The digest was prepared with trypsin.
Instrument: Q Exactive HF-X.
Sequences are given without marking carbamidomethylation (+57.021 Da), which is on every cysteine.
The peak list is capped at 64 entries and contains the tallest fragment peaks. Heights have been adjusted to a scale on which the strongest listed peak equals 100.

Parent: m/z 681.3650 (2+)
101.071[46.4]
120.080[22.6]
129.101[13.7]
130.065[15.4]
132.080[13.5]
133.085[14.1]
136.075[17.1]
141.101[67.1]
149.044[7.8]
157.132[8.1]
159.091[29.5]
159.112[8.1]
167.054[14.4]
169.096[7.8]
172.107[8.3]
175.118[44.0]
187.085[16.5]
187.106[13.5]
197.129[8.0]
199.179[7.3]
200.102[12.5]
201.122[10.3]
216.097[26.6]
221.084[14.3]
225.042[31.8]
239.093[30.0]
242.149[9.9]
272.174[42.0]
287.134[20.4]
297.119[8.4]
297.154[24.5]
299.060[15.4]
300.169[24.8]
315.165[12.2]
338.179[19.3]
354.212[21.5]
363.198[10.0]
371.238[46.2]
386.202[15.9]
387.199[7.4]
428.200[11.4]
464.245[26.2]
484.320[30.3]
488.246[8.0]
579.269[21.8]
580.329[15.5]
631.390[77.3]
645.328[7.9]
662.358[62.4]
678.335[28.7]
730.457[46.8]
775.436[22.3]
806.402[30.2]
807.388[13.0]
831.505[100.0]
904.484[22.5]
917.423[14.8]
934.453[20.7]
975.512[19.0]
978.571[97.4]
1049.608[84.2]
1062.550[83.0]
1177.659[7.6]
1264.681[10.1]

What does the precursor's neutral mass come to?
Using (m/z − 1.00728) × 2, the mass is 1360.715 Da.

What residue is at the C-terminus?
Residue: arginine (R).

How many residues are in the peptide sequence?
11 residues.

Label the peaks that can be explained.
y1: 175.118
y2: 338.179
y5: 662.358
y6: 775.436
y7: 904.484
y8: 975.512
y9: 1062.550
b2: 300.169
b3: 387.199
y5-NH3: 645.328
a2: 272.174
PNLY internal: 488.246
Imm-Y: 136.075
Imm-W: 159.091

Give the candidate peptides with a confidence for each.
LWSAEIPNLYR - 0.99

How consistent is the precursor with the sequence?
The deviation from the calculated m/z of 681.3642 is +1.1 ppm.

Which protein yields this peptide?
Beta-galactosidase (lacZ, P00722, Escherichia coli), residues 301 to 311.

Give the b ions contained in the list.
b2 and b3.